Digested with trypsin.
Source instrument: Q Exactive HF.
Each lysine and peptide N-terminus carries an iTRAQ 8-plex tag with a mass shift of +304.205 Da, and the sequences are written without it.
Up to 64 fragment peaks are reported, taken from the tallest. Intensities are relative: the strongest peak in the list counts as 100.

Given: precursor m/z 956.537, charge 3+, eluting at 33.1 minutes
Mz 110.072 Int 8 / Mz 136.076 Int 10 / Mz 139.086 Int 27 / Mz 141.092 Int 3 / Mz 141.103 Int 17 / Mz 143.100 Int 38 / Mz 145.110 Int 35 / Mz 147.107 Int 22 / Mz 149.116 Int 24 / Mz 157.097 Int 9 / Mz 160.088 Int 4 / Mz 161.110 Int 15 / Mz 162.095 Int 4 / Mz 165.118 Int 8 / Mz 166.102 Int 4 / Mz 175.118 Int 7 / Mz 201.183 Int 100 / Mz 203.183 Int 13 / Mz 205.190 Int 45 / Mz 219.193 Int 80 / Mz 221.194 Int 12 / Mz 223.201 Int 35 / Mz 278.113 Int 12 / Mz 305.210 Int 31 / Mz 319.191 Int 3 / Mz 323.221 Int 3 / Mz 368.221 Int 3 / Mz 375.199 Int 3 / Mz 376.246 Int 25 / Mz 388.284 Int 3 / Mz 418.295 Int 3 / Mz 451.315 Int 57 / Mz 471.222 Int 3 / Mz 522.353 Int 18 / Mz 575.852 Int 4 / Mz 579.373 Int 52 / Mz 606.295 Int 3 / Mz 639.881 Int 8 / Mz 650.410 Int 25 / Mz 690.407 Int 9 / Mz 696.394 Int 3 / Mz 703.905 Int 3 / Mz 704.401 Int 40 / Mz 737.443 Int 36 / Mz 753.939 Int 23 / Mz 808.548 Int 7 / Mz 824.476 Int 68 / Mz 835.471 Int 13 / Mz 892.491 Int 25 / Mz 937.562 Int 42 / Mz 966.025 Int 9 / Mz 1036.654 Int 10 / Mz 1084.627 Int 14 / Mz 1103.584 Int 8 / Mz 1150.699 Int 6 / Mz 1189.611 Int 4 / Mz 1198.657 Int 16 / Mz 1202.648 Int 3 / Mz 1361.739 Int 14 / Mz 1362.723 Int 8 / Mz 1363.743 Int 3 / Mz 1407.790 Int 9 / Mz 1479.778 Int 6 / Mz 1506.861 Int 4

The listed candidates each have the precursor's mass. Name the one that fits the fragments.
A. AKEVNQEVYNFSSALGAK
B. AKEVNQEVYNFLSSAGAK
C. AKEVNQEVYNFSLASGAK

Option B. Compare the matched b and y ions: 20 for A, 23 for B and 21 for C.

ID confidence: confident
Interpreted peaks: 136.08 = immonium Y, 278.11 = int. YN, 305.21 = cleaved tag, 375.20 = int. NFL, 376.25 = b1, 451.32 = y1, 522.35 = y2, 575.85 = b5^2+, 579.37 = y3, 639.88 = b6^2+, 650.41 = y4, 704.40 = b7^2+, 737.44 = y5, 753.94 = b8^2+, 808.55 = b2, 824.48 = y6, 835.47 = b9^2+, 892.49 = b10^2+, 937.56 = y7, 966.03 = b11^2+, 1036.65 = b4, 1084.63 = y8, 1150.70 = b5, 1198.66 = y9, 1361.74 = y10, 1407.79 = b7, 1506.86 = b8